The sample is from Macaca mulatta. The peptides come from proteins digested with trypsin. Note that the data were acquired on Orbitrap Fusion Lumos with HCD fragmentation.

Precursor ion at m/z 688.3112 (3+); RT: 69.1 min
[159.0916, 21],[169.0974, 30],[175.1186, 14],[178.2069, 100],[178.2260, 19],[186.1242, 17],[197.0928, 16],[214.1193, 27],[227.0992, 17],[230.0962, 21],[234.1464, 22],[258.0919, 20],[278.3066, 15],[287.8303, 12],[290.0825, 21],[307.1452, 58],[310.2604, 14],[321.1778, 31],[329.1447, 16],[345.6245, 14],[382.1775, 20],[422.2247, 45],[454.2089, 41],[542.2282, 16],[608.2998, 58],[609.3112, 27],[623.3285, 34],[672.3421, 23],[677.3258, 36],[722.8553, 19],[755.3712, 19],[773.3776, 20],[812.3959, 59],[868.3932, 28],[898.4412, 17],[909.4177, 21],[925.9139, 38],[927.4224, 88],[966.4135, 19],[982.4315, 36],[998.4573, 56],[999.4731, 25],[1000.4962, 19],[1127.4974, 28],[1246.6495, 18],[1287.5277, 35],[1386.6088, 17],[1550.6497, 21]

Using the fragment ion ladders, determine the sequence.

The uncharged mass of the precursor at m/z 688.3112 (3+) is 2061.912 Da.

y ladder as read from the C-terminus, with water plus a proton (19.018) as the base:
y2 234.1464: +215.1286 = maybe K + S; order not shown
y3 321.1778: +87.0314 = S
y4 422.2247: +101.0469 = T
y5 608.2998: +186.0751 = W
y6 755.3712: +147.0714 = F
y7 812.3959: +57.0247 = G
y8 927.4224: +115.0265 = D
y9 998.4573: +71.0349 = A
y10 1127.4974: +129.0401 = E
y11 1287.5277: +160.0303 = C(+57.02)
y12 1386.6088: +99.0811 = V
Whole peptide (MH+) minus the last y ion: 676.31 = a gap, not read here

The b series is read from the N-terminus and starts from a proton (1.007):
b2 214.1193: +213.1120 = maybe G + R, or N + V; order not shown
b3 329.1447: +115.0254 = D
b 677.3258: +348.1811 = a gap, not read here

Putting the steps together: {213.1120}D{348.1811}VC(cam)EADGFWTS{215.1286}. This is not a full sequence.

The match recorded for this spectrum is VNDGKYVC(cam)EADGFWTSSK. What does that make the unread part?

VN weighs 213.111, for the gap of 213.1120.
GKY weighs 348.180, for the gap of 348.1811.
SK weighs 215.127, for the gap of 215.1286.
The peptide's calculated mass is 2061.910 Da.

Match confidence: 0.99
Fragment matches:
y2 +SK	234.1464
y3 +S	321.1778
y4 +T	422.2247
y5 +W	608.2998
y6 +F	755.3712
y7 +G	812.3959
y8 +D	927.4224
y9 +A	998.4573
y10 +E	1127.4974
y11 +C(cam)	1287.5277
y12 +V	1386.6088
y17++	982.4315
b2 +VN	214.1193
b3 +D	329.1447
b6 +GKY	677.3258
y8-H2O	909.4177
b2-NH3	197.0928
a2	186.1242
internal C(cam)E	290.0825
imm. W	159.0916